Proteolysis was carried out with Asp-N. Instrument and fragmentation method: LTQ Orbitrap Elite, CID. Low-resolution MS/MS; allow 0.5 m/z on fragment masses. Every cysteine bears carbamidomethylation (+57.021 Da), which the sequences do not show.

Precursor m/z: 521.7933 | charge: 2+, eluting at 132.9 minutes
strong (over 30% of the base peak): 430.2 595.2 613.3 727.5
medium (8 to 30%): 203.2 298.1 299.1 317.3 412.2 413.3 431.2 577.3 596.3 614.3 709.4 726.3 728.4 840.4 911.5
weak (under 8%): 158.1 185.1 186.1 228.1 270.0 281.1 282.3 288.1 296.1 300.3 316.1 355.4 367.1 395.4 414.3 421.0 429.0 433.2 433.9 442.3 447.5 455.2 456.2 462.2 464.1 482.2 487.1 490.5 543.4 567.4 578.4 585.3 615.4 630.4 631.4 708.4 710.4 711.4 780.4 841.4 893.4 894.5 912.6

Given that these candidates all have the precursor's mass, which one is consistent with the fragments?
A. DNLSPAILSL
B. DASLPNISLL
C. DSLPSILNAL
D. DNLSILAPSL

C - DSLPSILNAL. Matched b and y ions by option: 4 for A, 2 for B, 12 for C and 6 for D.

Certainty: 0.99
Ion assignments: 317.3 y3; 430.2 y4; 543.4 y5; 630.4 y6; 727.5 y7; 316.1 b3; 413.3 b4; 613.3 b6; 726.3 b7; 911.5 b9; 412.2 y4-18; 298.1 b3-18; 482.2 b5-18; 595.2 b6-18; 708.4 b7-18; 893.4 b9-18; 203.2 y2 or b2; 709.4 y7-18 or b7-17; 840.4 b8 or y8; 414.3 b4 iso1; 431.2 y4 iso1; 596.3 b6-18 iso1; 614.3 b6 iso1; 631.4 y6 iso1; 728.4 y7 iso1; 912.6 b9 iso1